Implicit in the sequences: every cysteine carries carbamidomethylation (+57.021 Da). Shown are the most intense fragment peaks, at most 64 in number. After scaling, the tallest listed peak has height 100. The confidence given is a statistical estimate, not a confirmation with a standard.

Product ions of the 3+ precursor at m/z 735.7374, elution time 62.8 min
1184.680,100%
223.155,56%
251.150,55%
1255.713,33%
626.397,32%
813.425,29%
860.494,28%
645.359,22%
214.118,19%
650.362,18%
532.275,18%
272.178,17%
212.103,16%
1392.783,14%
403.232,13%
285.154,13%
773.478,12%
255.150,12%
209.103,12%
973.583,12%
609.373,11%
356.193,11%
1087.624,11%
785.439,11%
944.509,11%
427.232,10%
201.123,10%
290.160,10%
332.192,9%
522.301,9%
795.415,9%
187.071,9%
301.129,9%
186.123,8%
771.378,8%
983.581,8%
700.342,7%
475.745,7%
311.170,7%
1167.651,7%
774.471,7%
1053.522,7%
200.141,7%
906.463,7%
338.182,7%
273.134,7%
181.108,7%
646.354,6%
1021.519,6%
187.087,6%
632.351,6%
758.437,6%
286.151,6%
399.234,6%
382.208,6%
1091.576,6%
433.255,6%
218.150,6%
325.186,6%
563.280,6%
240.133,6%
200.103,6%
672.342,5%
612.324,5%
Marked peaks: 1184.680 = y10+; 223.155 = a2+; 251.150 = b2+; 1255.713 = y11+; 626.397 = y5+; 813.425 = b7+; 860.494 = y7+; 650.362 = b6+; 212.103 = internal PN; 1392.783 = y12+; 209.103 = internal HA; 973.583 = y8+; 609.373 = y5-NH3+; 1087.624 = y9+; 201.123 = internal LS; 522.301 = b5+; 795.415 = b7-H2O+; 301.129 = internal YH; 475.745 = b8++; 1167.651 = y10-NH3+; 338.182 = b3+; 273.134 = internal YH-CO; 181.108 = internal HA-CO; 1021.519 = b9+; 632.351 = b6-H2O+; 286.151 = y2-NH3+; 399.234 = y3-NH3+; 433.255 = b4-H2O+; 325.186 = internal PNL; 200.103 = internal AQ
Best hit: HLSIAQYHAPNLSFPLLQR
Assignment confidence: 0.99
Theoretical neutral mass: 2204.1855 Da; Mass error: +2.2 ppm; Cleavages seen: 11 of 18

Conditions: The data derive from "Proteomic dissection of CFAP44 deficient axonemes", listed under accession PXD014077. The sample under study is from Leishmania mexicana MHOM/GT/2001/U1103. The sample: strain: MHOM/GT/2001/U1103 Cas9 T7; material: flagellar skeletons (axonemes) of promastigotes; genotype: parental (Cas9 T7); extract: detergent- and salt-insoluble flagellar skeleton fraction. Proteins were proteolysed with trypsin. The spectra come from Q Exactive, and fragmentation was by HCD.